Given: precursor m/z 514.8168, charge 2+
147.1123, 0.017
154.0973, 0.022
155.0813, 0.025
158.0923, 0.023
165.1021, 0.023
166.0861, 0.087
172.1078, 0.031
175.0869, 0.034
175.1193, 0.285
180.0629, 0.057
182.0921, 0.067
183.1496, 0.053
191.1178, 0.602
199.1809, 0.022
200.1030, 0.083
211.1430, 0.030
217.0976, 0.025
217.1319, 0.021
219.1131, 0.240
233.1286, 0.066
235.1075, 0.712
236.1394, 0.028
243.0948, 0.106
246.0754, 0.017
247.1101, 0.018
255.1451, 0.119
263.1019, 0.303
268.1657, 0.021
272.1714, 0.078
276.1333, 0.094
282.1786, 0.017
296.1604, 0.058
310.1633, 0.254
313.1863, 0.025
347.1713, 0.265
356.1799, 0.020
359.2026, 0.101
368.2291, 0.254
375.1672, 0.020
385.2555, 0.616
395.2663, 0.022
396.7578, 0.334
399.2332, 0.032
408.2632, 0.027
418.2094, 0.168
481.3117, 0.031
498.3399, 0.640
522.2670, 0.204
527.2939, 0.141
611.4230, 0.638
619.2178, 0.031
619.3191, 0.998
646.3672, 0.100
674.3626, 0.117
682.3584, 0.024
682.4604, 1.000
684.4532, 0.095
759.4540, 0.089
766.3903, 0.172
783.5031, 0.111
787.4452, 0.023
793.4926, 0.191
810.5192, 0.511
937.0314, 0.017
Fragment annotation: {"y1+": 175.1193, "y3+": 385.2555, "y4+": 498.3399, "y5+": 611.4230, "y6+": 682.4604, "y7+": 810.5192, "b2+": 219.1131, "b3+": 347.1713, "b4+": 418.2094, "y1-NH3+": 158.0923, "y3-NH3+": 368.2291, "y4-NH3+": 481.3117, "y7-NH3+": 793.4926, "a2+": 191.1178, "int QA-CO": 172.1078, "int LP-CO": 183.1496, "int QA": 200.1030, "int LP": 211.1430, "int FQ": 276.1333, "int QAI": 313.1863, "int AILP": 395.2663}
Shortlist: {"AFQAILPIR": 0.98}
Modifications: none | Formula: C49H81N13O11 | Error: +1.2 ppm | Share of listed intensity explained: 54% | Bond coverage: 6 of 8 | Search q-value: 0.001 | From protein: DNA gyrase subunit B (gyrB, M9SLU8) | Protein positions: 452-460 | Precursor neutral mass: 1027.619 Da | Order not fixed by the main ion series: A1-F2, P7-I8

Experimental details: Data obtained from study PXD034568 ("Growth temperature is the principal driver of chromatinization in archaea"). The sample: organism: Methanomassiliicoccus luminyensis; strain: DSM 25720; material: cells; extract: whole cell extract; time: 10 days growth. Peptides were produced with trypsin as the protease. The measurements used Q Exactive as the mass spectrometer and HCD for fragmentation.